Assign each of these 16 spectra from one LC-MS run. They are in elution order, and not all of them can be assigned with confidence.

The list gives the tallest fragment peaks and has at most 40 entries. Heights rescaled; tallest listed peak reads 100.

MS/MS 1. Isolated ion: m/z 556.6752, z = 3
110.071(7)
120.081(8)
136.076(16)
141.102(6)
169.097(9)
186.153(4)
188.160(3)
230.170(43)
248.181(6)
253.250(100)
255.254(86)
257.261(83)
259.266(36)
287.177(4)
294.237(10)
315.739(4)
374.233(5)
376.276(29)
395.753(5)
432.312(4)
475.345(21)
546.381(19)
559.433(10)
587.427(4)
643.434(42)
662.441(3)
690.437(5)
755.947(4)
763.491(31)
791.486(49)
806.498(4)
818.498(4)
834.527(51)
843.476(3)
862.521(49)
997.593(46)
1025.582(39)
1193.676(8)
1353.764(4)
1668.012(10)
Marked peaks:
y1: 376.276
y2: 475.345
y3: 546.381
y4: 643.434
y5: 806.498
b1: 587.427
b2: 690.437
b3: 791.486
b4: 862.521
b5: 1025.582
b7: 1193.676
a1: 559.433
a2: 662.441
a3: 763.491
a4: 834.527
a5: 997.593
precursor: 1668.012
immonium Y: 136.076
intact tag: 230.170
What it could be:
1. [+229.1629]-K[+229.1629]CTAYPAVK[+229.1629], probability 90%

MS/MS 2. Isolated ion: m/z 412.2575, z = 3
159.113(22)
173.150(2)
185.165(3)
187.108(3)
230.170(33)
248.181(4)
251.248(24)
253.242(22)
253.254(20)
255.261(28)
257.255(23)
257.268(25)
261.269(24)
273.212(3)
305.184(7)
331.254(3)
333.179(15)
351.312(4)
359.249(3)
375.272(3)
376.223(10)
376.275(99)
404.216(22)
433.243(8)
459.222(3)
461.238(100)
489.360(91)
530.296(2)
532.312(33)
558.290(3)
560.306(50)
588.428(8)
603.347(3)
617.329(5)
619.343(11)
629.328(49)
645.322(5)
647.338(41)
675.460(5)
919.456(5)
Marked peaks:
y1: 376.275
y2: 489.360
y3: 588.428
y4: 675.460
b1: 333.179
b2: 404.216
b3: 461.238
b4: 560.306
b5: 647.338
y1-NH3: 359.249
b5-H2O: 629.328
a1: 305.184
a2: 376.223
a3: 433.243
a4: 532.312
a5: 619.343
internal VS-CO: 159.113
internal VS: 187.108
intact tag: 230.170
What it could be:
1. [+229.1629]-CAGVSVLK[+229.1629], probability 90%

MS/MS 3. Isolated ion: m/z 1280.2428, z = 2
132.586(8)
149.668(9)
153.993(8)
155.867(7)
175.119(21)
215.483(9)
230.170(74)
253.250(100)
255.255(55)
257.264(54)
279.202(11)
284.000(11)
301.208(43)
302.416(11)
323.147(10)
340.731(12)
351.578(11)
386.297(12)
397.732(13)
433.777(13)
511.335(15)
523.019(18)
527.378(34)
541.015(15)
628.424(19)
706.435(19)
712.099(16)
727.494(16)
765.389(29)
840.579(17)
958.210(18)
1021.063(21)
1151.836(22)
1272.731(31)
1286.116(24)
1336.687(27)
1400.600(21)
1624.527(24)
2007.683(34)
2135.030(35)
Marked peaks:
y1: 175.119
y6: 765.389
b1: 301.208
b3: 527.378
b4: 628.424
b5: 727.494
b6: 840.579
a2: 386.297
intact tag: 230.170
What it could be:
1. (+229.16)-AILTVLK(+229.16)PNDRDSFNLER, probability 70%
2. (+229.16)-AILTVLK(+229.16)PDDRNSFNLER, probability 15%

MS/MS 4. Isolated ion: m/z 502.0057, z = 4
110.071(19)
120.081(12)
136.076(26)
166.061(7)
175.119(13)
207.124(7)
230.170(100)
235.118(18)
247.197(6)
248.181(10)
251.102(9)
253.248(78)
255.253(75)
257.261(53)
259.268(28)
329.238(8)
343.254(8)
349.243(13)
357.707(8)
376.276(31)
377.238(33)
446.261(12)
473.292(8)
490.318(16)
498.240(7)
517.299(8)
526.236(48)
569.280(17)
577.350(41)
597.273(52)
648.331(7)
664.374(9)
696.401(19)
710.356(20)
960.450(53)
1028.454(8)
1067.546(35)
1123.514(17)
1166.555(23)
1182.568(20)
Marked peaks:
y1: 376.276
y2: 490.318
y3: 577.350
y4 2+: 357.707
y8: 1182.568
y9 2+: 648.331
b1: 377.238
b2: 526.236
b3: 597.273
b4: 710.356
b6: 960.450
b7: 1123.514
y2-NH3: 473.292
y4-H2O: 696.401
a1: 349.243
a2: 498.240
a3: 569.280
internal PH-CO: 207.124
internal PH: 235.118
internal ID[+21.9819]: 251.102
immonium H: 110.071
immonium F: 120.081
immonium Y: 136.076
intact tag: 230.170
What it could be:
1. (+229.16)-FC(+45.99)ALIDYAPHSNK(+229.16) + a sodium ion in place of a proton (+21.982 Da) (site open), probability 40%

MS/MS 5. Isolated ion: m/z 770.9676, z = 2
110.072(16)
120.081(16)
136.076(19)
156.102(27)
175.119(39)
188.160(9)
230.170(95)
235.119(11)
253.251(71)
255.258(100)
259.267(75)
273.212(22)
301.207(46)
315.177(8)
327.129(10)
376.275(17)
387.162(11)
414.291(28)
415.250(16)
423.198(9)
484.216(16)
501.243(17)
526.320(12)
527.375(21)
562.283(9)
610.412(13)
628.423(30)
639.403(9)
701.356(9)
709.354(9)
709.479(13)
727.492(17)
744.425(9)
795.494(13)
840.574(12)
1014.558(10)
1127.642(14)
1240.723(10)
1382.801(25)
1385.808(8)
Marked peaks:
y1: 175.119
y4: 501.243
y5: 701.356
y8: 1014.558
y9: 1127.642
y10: 1240.723
b1: 301.207
b2: 414.291
b3: 527.375
b4: 628.423
b5: 727.492
b6: 840.574
y3-NH3: 387.162
y4-NH3: 484.216
b4-H2O: 610.412
b5-H2O: 709.479
a1: 273.212
internal PND: 327.129
intact tag: 230.170
What it could be:
1. (+229.16)-AILTVLK(+72.02)PNDR, probability 75%

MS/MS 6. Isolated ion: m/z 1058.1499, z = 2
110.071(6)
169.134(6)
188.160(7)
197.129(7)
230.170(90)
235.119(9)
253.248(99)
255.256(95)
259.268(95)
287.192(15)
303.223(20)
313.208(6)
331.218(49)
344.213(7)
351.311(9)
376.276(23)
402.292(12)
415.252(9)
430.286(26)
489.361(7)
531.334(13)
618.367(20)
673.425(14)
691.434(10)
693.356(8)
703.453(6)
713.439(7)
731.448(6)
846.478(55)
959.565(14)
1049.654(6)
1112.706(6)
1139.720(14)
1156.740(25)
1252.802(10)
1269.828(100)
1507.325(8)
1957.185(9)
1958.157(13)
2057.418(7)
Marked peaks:
y1: 376.276
y2: 489.361
y3: 691.434
y7: 1156.740
y8: 1269.828
b1: 331.218
b2: 430.286
b3: 531.334
b4: 618.367
b5: 731.448
b6: 846.478
b7: 959.565
y3-H2O: 673.425
y7-NH3: 1139.720
y8-NH3: 1252.802
b5-H2O: 713.439
a1: 303.223
a2: 402.292
a5: 703.453
internal PV-CO: 169.134
internal PV: 197.129
intact tag: 230.170
What it could be:
1. (+229.16)-TVTSLDLPVLRW(+15.99)LK(+229.16), probability 75%

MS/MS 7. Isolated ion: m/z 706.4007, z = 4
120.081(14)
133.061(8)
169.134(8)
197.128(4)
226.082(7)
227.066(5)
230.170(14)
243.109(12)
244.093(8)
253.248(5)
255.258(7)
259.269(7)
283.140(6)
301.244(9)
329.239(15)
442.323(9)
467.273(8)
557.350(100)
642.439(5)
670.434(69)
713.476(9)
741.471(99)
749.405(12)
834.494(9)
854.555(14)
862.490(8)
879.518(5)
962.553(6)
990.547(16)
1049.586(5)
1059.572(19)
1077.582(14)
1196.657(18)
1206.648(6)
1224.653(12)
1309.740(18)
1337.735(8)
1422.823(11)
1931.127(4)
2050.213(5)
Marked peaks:
y1: 133.061
b1: 329.239
b2: 442.323
b3: 557.350
b4: 670.434
b5: 741.471
b6: 854.555
b16: 1931.127
y2-H2O: 243.109
y2-NH3: 244.093
a1: 301.244
a4: 642.439
a5: 713.476
internal PV-CO: 169.134
internal PV: 197.128
internal PGQ: 283.140
internal PVNR: 467.273
immonium F: 120.081
intact tag: 230.170
What it could be:
1. (+229.16)-VLDLAIPVNRPGQIQSFLLSGNQN, probability 45%
2. (+229.16)-VLDLAIPVNRPGQLQSFLLSGNQN, probability 45%

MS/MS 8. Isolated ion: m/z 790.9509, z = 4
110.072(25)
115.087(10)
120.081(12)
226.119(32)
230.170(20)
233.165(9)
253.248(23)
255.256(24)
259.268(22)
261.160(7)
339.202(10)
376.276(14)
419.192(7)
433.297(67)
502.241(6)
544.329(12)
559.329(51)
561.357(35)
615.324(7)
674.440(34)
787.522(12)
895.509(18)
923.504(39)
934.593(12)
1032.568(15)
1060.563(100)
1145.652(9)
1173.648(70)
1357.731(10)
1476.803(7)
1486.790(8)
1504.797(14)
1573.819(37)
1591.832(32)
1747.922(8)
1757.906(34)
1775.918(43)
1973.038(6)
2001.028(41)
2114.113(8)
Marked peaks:
y1: 376.276
y2: 433.297
y3: 561.357
y4: 674.440
y5: 787.522
y6: 934.593
b3: 559.329
b7: 923.504
b8: 1060.563
b9: 1173.648
b11: 1357.731
b12: 1504.797
b13: 1591.832
b15: 1775.918
b17: 2001.028
b18: 2114.113
y3-NH3: 544.329
b12-H2O: 1486.790
b13-H2O: 1573.819
b15-H2O: 1757.906
a7: 895.509
a8: 1032.568
a9: 1145.652
a12: 1476.803
a15: 1747.922
a17: 1973.038
internal PQ: 226.119
internal IF-CO: 233.165
internal IF: 261.160
internal PQL: 339.202
internal PSFS: 419.192
internal PN(-17.03)GLH: 502.241
internal PN(-17.03)GLHL: 615.324
immonium H: 110.072
immonium F: 120.081
intact tag: 230.170
What it could be:
1. (+229.16)-TIDPN(-17.03)GLHLPSFSPSPQLIFIIQGK(+229.16), probability 70%

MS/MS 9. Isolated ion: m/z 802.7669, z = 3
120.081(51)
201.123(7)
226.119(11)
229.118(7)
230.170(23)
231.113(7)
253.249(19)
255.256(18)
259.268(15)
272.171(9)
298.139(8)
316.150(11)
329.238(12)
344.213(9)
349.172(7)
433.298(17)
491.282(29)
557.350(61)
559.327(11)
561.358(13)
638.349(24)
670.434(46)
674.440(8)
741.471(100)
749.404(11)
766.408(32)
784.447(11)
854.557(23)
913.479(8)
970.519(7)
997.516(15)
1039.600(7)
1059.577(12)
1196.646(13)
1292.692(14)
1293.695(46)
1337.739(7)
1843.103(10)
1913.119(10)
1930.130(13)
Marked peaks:
y2: 272.171
y6: 784.447
y7: 970.519
y11: 1292.692
b1: 344.213
b2: 491.282
b3: 638.349
b4: 766.408
b5: 913.479
internal GPA: 226.119
immonium F: 120.081
intact tag: 230.170
y11 isotope: 1293.695
What it could be:
1. (+229.16)-NFFQFTVPGPAWWQVVPR isolated at M+1, probability 99%
Explained intensity: 36%

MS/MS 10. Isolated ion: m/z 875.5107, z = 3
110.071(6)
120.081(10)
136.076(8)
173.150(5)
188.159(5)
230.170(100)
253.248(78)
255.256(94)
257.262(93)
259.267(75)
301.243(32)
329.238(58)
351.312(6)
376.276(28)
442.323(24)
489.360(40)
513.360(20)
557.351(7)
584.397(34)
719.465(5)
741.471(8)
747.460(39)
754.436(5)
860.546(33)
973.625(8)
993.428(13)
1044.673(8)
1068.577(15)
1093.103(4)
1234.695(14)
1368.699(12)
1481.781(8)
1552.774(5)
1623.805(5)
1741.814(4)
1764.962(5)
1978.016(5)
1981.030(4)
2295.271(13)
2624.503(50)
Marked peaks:
y1: 376.276
y2: 489.360
y12: 1368.699
y13: 1481.781
y16: 1764.962
b1: 329.238
b2: 442.323
b3: 513.360
b4: 584.397
b5: 747.460
b6: 860.546
b7: 973.625
b8: 1044.673
a1: 301.243
a5: 719.465
precursor: 2624.503
immonium Y: 136.076
intact tag: 230.170
What it could be:
1. (+229.16)-VIAAYLLAVLGGNTSPSAADIK(+229.16) with a sodium ion in place of a proton (+21.982 Da) (unlocalised), probability 90%

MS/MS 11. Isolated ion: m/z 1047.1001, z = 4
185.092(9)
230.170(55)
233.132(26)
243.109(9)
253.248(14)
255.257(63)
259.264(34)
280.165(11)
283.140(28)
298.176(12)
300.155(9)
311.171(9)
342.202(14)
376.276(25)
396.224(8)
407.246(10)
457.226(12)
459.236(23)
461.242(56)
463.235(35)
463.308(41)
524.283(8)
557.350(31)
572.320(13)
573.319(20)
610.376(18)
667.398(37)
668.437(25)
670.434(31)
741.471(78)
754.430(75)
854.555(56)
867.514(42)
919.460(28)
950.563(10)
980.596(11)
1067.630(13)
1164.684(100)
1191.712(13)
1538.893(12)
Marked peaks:
y1: 376.276
y2: 463.308
y3: 610.376
y4: 667.398
y5: 754.430
y6: 867.514
y7: 980.596
y8: 1067.630
y9: 1164.684
internal PSL-H2O: 280.165
internal PGQ: 283.140
internal PSL: 298.176
internal DLA: 300.155
internal PVN: 311.171
internal PGQL: 396.224
internal PGQLQ: 524.283
intact tag: 230.170
What it could be:
1. (+229.16)-LDLAIPVNK(+229.16)PGQLQSFLLSGTQNQPSLLSGFSK(+229.16), probability 90%
Explained intensity: 45%

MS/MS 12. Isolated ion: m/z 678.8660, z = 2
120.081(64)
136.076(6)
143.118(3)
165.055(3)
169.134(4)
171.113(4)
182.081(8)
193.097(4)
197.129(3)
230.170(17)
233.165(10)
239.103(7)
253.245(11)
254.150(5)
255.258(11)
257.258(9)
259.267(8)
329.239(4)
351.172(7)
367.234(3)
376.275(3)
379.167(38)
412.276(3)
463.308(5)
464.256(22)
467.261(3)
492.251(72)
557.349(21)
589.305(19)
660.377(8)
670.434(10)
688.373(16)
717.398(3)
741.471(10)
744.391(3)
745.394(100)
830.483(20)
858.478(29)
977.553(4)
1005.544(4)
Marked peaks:
y1: 182.081
y2: 239.103
b1: 379.167
b2: 492.251
b3: 589.305
b4: 688.373
b5: 745.394
b6: 858.478
b7: 1005.544
a1: 351.172
a2: 464.256
a4: 660.377
a5: 717.398
a6: 830.483
a7: 977.553
internal GL-CO: 143.118
internal PV-CO: 169.134
internal GL: 171.113
internal PV: 197.129
internal PVG: 254.150
internal IPVG: 367.234
immonium F: 120.081
immonium Y: 136.076
intact tag: 230.170
What it could be:
1. [+229.1629]-C[+45.9877]IPVGLFIGY, probability 90%

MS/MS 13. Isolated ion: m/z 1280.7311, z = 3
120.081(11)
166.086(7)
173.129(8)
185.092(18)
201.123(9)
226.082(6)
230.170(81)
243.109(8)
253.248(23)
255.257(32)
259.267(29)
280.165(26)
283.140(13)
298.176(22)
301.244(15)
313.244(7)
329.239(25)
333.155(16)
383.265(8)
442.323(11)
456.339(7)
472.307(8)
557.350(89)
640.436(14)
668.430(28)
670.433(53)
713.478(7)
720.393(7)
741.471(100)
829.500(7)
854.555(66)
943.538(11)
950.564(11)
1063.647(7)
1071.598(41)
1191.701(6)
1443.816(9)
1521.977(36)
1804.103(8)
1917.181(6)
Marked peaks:
y1: 166.086
y7: 720.393
b1: 329.239
b2: 442.323
b3: 557.350
b4: 670.433
b5: 741.471
b6: 854.555
b10: 1521.977
b13: 1804.103
b14: 1917.181
a1: 301.244
a5: 713.478
internal LS-CO: 173.129
internal PS: 185.092
internal LS: 201.123
internal QN: 243.109
internal PSL-H2O: 280.165
internal PGQ: 283.140
internal PSL: 298.176
internal NK(+229.16): 472.307
internal PVNK(+229.16): 668.430
immonium F: 120.081
intact tag: 230.170
What it could be:
1. (+229.16)-VLDLAIPVNK(+229.16)PGQLQSFLLSGTQNQPSLLSGF, probability 90%
Explained intensity: 74%

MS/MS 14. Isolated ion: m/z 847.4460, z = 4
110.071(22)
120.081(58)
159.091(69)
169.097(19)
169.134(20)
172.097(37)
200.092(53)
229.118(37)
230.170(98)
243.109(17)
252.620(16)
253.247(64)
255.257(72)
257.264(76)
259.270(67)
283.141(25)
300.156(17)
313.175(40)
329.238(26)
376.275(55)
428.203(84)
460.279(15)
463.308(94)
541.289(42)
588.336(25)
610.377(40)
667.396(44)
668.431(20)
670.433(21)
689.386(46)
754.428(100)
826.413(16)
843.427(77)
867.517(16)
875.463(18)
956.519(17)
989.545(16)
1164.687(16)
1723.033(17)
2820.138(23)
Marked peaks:
y8: 843.427
y9: 956.519
b1: 329.238
b2: 460.279
b3: 588.336
b4: 689.386
b5: 875.463
y8-NH3: 826.413
immonium H: 110.071
immonium F: 120.081
immonium W: 159.091
intact tag: 230.170
What it could be:
1. (+229.16)-VMQTWLPASTALLEMMIFHLPSPSTAQR isolated at M+1, probability 90%
Explained intensity: 30%

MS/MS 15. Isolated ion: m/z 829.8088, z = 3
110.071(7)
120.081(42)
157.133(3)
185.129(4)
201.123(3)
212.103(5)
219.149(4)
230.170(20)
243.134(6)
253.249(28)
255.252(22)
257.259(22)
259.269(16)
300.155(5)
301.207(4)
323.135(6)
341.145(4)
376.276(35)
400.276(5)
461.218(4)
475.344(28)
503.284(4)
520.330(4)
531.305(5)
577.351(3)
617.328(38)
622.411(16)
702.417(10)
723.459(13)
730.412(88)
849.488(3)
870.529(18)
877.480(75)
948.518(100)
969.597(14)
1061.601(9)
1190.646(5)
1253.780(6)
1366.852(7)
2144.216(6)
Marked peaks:
y1: 376.276
y2: 475.344
y3: 622.411
y4: 723.459
y5: 870.529
y6: 969.597
b1: 301.207
b2: 400.276
b3: 503.284
b4: 617.328
b5: 730.412
b6: 877.480
b7: 948.518
b8: 1061.601
b9: 1190.646
a5: 702.417
a6: 849.488
internal AL-CO: 157.133
internal AL: 185.129
internal TV: 201.123
internal LE: 243.134
internal LEG: 300.155
immonium F: 120.081
intact tag: 230.170
What it could be:
1. [+229.1629]-AVCNLFALEGATVVFTFVK[+229.1629], probability 90%

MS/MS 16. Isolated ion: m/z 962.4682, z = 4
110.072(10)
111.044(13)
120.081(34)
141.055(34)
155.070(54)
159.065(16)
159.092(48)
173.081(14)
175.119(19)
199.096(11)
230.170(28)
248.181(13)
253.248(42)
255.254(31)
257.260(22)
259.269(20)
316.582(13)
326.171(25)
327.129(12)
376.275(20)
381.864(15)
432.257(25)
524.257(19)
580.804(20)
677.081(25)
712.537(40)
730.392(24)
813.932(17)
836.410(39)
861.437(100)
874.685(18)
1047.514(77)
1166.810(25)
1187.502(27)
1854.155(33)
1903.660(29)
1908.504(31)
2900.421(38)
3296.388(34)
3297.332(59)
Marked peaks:
y1: 175.119
y4: 432.257
y8: 836.410
b5: 730.392
b6: 861.437
b7: 1047.514
y10-NH3 2+: 524.257
immonium F: 120.081
immonium W: 159.092
intact tag: 230.170
What it could be:
1. [+229.1629]-GNLDTMWLETLMALIGEQFGDSEDIC[+45.9877]GVVASVR isolated at M+2, probability 55%

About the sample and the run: The sample comes from Lathyrus oleraceus subsp. oleraceus. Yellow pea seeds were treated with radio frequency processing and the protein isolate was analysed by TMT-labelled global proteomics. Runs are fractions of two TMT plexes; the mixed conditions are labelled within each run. Experimental condition: material: seed protein isolate. Proteolytic enzyme: trypsin. Mass spectrometer used: Q Exactive.